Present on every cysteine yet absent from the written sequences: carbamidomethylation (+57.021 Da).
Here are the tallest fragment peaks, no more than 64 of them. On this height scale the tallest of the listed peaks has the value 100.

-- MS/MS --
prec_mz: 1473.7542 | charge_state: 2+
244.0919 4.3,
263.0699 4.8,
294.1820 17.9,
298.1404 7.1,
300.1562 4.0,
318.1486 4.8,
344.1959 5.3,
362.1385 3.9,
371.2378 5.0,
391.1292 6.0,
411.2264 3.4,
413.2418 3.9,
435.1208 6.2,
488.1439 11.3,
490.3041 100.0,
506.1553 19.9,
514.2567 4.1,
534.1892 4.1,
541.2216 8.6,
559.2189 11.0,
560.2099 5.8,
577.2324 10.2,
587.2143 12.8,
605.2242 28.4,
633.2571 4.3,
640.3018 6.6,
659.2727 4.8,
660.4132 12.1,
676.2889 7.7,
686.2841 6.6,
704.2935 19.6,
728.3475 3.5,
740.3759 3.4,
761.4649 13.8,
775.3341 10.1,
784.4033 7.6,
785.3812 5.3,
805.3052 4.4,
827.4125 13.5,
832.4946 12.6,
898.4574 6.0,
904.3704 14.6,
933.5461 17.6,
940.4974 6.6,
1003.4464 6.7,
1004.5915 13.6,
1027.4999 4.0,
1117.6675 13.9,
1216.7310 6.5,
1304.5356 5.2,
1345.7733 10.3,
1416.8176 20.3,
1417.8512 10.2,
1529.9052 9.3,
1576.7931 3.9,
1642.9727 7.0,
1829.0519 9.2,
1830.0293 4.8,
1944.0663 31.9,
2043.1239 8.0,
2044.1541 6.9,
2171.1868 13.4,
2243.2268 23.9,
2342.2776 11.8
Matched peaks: 294.1820 y2, 490.3041 y4, 660.4132 y6, 761.4649 y7, 832.4946 y8, 933.5461 y9, 1004.5915 y10, 1117.6675 y11, 1216.7310 y12, 1345.7733 y13, 1416.8176 y14, 1529.9052 y15, 1642.9727 y16, 1829.0519 y18, 1944.0663 y19, 2043.1239 y20, 2243.2268 y22, 2342.2776 y23, 244.0919 b3, 391.1292 b4, 506.1553 b5, 605.2242 b6, 704.2935 b7, 775.3341 b8, 904.3704 b9, 1003.4464 b10, 1304.5356 b13, 488.1439 b5-H2O, 587.2143 b6-H2O, 686.2841 b7-H2O, 577.2324 a6, 263.0699 DM[Oxidation] internal, 300.1562 VAE internal, 344.1959 PVF internal, 362.1385 M[Oxidation]DV internal, 413.2418 GELI internal, 435.1208 GDM[Oxidation]D internal
Leading candidate: AGDM[Oxidation]DVVAEVDGELIAEVLATATGIPVFK, 99%
Mods: oxidation on M4
Monoisotopic mass: 2945.4944 Da
Mass error: -0.2 ppm
Share of listed intensity explained: 75%
Backbone bonds with an ion: 22 of 28
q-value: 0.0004
Protein match: ATP-dependent Clp protease ATP-binding subunit ClpC1 (clpC4, A0ABY3Z1N9)
Position in protein: 466-494
Protein's organism: Streptomyces rimosus
Stretches of unproven order: A1-D3, G12-E13, G24-I25, P26-V27, F28-K29

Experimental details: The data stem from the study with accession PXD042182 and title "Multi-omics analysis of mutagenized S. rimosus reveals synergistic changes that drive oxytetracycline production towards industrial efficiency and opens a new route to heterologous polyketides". Biological source: Streptomyces rimosus subsp. rimosus. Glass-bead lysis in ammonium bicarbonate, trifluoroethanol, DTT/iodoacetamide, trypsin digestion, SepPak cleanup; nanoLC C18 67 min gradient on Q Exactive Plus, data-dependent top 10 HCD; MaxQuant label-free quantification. Experimental condition: material: cells. Enzyme used for proteolysis: trypsin. Peaks come from MaxQuant's processed lists, in which most multiply charged fragments are given as 1+.